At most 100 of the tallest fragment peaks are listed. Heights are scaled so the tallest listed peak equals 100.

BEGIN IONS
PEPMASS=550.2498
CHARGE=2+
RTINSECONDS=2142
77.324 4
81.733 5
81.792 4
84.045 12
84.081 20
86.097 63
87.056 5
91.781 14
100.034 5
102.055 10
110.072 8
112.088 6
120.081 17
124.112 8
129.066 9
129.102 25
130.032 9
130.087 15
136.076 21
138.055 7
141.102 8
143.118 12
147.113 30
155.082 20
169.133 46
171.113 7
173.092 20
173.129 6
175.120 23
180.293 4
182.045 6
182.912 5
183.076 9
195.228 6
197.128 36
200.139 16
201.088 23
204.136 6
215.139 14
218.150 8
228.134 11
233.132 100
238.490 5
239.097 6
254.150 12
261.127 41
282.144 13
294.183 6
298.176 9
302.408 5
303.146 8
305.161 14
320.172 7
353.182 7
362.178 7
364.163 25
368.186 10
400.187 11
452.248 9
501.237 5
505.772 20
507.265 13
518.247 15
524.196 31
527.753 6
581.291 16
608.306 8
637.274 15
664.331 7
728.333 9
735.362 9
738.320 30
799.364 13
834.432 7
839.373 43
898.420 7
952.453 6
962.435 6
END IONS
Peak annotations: 147.11 [y1+], 204.14 [y2+], 364.16 [y3+], 524.20 [y4+], 637.27 [y5+], 738.32 [y6+], 839.37 [y7+], 952.45 [y8+], 261.13 [b2+], 362.18 [b3+], 129.10 [y1-H2O+], 130.09 [y1-NH3+], 197.13 [b2-CH4SO+], 298.18 [b3-CH4SO+], 233.13 [a2+], 518.25 [prec-CH4SO++], 84.08 [imm. K-NH3], 86.10 [imm. L/I]
First choice: M(+15.99)LTTLC(+57.02)C(+57.02)GK - high
Molecular formula: C43H78N12O15S3; Calculated monoisotopic mass: 1098.4872 Da; Precursor error: -1.9 ppm; Explained intensity: 45%; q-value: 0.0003; Protein's organism: Mus musculus; Termini: one end was not made by the enzyme

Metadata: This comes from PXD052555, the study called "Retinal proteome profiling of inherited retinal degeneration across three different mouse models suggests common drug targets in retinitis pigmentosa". Material from Mus musculus was analysed. Retinal proteomes of inherited retinal degeneration mouse models were compared with age- and sex-matched wild-type mice to find shared disease pathways and possible drug targets in retinitis pigmentosa. This set holds the rd10 cohort reared in darkness to postnatal day 28, then moved to cyclic light and sampled at postnatal day 38, with 6 rd10 and 6 wild-type retinas analysed by data-dependent acquisition. Sample details: material: retina; genotype: wild type; health: healthy; time: postnatal day 38; setting: dark rearing to postnatal day 28, then cyclic light rearing for 9 days; sex: male. Proteolysis was carried out with trypsin. Tandem mass spectra were obtained on Q Exactive by means of HCD fragmentation.